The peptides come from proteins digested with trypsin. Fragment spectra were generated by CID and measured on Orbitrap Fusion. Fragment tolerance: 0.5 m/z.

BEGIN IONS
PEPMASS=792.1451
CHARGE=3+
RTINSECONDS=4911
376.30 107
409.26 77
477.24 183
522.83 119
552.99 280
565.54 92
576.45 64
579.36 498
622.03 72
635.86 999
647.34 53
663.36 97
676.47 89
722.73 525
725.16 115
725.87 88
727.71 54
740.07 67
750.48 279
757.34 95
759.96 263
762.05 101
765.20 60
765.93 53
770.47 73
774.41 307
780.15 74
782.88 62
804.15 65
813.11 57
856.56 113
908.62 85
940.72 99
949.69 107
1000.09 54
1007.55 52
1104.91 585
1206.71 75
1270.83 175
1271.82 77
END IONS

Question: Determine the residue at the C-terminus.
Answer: Lysine, written K.

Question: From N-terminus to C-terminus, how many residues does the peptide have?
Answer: It contains 15 residues.

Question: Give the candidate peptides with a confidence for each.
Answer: [+229.1629]-K[+229.1629]DDINLLPSK[+42.0106]SSVTK[+229.1629]
Assignment confidence: 0.99

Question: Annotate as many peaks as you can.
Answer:
m/z 635.86: b7(2+)
m/z 1104.91: y8
m/z 722.73: y11(2+)
m/z 579.36: b6(2+)
m/z 552.99: y8(2+)
m/z 750.48: y5
m/z 477.24: y2
m/z 1270.83: b7
m/z 522.83: b5(2+)
m/z 856.56: b11(2+)
m/z 376.30: y1
m/z 949.69: b13(2+)
m/z 940.72: b13-H2O(2+)
m/z 663.36: y4
m/z 1271.82: b7+i
m/z 409.26: b3(2+)
m/z 770.47: y12-H2O(2+)
m/z 804.15: b10-H2O(2+)
m/z 576.45: y3
m/z 813.11: b10(2+)
m/z 1000.09: b14(2+)
m/z 1007.55: y7